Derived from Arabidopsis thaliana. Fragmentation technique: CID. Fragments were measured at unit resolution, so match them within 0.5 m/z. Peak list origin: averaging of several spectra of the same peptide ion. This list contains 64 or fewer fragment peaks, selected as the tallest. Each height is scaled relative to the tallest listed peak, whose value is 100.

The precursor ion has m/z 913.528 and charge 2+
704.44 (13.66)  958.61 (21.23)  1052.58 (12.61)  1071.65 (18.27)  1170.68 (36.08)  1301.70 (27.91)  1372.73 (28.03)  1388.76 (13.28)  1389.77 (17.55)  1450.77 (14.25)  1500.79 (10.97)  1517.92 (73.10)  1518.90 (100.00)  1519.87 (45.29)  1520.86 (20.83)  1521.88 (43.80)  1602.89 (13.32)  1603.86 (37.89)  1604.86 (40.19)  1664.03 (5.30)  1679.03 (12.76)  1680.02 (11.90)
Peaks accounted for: 958.61 b7, 1052.58 y7, 1450.77 y11
Hits:
  (itraq8)-AIVDAALDQSSK(itraq8) | 0.90
Modified residues: an iTRAQ 8-plex tag on the N-terminus and an iTRAQ 8-plex tag on K12
Molecular formula: C65[13C]14H136N20[15N]2O26
Intensity explained: 8%
Bonds covered: 3 of 11
Source protein: Acetyl-coenzyme A synthetase, chloroplastic/glyoxysomal (ACS, B9DGD6)
Residues: 290-301
Taxon: Arabidopsis thaliana